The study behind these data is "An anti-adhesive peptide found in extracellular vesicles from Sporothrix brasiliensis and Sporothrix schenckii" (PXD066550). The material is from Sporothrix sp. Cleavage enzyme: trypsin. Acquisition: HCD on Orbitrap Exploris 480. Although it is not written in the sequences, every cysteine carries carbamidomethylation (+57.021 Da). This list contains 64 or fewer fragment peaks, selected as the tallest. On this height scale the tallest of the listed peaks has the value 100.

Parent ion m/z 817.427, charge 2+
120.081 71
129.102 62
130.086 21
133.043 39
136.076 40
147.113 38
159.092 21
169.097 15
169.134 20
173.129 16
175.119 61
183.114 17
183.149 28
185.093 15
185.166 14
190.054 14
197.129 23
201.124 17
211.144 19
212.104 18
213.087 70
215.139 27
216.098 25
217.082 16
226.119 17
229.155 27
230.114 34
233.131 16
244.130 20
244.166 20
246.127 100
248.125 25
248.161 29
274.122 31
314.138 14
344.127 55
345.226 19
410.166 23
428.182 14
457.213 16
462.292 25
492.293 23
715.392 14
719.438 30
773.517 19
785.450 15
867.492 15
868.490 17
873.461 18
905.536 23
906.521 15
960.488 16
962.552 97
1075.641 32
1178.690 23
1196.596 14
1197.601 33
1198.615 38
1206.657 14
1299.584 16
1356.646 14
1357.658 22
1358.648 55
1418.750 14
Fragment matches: y1-H2O 129.10 | y1-NH3 130.09 | y1 147.11 | b2 216.10 | internal GSV-H2O 226.12 | internal GSV 244.13 | y2 248.16 | internal PDM 344.13 | b4-H2O 410.17 | b4 428.18 | internal PDML 457.21 | y4 462.29 | y7 719.44 | y9 905.54 | y10 962.55 | y11 1075.64 | y12 1206.66 | y14 1418.75
What it could be:
- (+43.01)-ATPDMLGSVGSITITK	80%
Observed mass: 1632.839 Da